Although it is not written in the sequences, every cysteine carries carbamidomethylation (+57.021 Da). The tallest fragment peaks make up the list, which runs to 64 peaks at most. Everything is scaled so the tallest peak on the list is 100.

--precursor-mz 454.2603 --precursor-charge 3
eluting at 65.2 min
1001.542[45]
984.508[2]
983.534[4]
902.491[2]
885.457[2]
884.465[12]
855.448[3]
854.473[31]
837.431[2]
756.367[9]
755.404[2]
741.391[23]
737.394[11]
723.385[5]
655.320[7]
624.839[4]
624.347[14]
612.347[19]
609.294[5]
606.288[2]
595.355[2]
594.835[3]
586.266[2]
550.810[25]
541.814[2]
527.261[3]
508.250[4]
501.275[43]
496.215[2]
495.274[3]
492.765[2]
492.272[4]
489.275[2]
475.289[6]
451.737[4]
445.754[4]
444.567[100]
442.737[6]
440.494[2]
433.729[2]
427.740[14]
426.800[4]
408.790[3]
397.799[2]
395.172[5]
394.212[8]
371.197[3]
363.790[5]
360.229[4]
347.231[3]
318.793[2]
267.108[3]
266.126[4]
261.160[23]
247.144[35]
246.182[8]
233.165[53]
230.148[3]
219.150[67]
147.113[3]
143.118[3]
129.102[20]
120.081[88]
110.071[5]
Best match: IFVFLEHQTKV
Certainty: 99%
Mods: none | Elemental formula: C66H101N15O16 | Calculated mass: 1359.7551 Da | Mass error: +2.9 ppm | Protein match: Desmocollin-2 (DSC2, Q02487) | Position in protein: 109-119 | Order not shown by the fragments: K10-V11
Peak identities: y2 = 246.182; y3 = 347.231; y4 = 475.289; y5 = 612.347; y6 = 741.391; y6^2 = 371.197; y7 = 854.473; y7^2 = 427.740; y8 = 1001.542; y8^2 = 501.275; y9^2 = 550.810; y10^2 = 624.347; b2 = 261.160; b3 = 360.229; y6-H2O = 723.385; y8-H2O = 983.534; y8-NH3 = 984.508; y8-H2O^2 = 492.272; y8-NH3^2 = 492.765; a2 = 233.165; FV-CO internal = 219.150; FV internal = 247.144; HQ internal = 266.126; EH internal = 267.108; FVF internal = 394.212; VFLE internal = 489.275; EHQT internal = 496.215; LEHQ internal = 508.250; FLEH internal = 527.261; immonium H = 110.071; immonium F = 120.081

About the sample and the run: The material is from Homo sapiens. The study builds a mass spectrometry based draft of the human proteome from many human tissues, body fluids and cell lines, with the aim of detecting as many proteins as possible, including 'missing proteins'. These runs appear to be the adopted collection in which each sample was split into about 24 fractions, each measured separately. Which fragmentation method? HCD.